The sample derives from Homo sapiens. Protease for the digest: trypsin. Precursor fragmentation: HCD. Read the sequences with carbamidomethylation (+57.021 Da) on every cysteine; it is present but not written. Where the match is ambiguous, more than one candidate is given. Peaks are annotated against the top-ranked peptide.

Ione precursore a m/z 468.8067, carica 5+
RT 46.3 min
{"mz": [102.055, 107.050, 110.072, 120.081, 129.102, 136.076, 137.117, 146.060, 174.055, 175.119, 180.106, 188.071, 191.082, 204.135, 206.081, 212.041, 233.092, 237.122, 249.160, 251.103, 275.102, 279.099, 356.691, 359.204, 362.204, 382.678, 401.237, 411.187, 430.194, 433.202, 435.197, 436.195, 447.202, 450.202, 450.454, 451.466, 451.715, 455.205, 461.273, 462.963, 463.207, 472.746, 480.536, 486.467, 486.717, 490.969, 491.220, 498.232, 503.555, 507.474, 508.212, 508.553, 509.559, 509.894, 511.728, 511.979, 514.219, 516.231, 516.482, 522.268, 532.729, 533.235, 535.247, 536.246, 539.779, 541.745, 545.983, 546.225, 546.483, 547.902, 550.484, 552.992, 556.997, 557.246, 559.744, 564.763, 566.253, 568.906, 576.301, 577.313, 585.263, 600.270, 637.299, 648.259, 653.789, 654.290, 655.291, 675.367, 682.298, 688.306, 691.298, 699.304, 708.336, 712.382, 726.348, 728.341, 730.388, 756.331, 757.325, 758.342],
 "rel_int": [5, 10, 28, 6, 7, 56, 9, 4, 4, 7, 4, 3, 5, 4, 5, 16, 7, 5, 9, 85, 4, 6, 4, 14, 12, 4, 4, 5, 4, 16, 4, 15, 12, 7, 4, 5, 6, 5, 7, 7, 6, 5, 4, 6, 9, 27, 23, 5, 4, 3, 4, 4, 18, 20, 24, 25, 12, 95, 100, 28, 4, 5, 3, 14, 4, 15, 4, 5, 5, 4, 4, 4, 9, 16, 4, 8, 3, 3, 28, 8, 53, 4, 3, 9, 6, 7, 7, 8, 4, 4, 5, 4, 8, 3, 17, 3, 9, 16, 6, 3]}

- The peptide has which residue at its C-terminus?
  Arginine (R).

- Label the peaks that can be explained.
  175.119 (y1+) | 359.204 (y3+) | 180.106 (y3++) | 522.268 (y4+) | 637.299 (y5+) | 498.232 (y8++) | 541.745 (y9++) | 585.263 (y10++) | 653.789 (y11++) | 436.195 (y11+++) | 682.298 (y12++) | 455.205 (y12+++) | 509.559 (y13+++) | 547.902 (y14+++) | 654.290 (y16+++) | 279.099 (b2+) | 699.304 (b5+) | 533.235 (y9-NH3++) | 251.103 (a2+) | 435.197 (int YRD) | 536.246 (int TYRD) | 110.072 (Imm-H) | 136.076 (Imm-Y) | 509.894 (y13+++ M+1)

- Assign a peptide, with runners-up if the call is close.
  DYTYRDYGHSSSRDDYPSR (confidence 99%)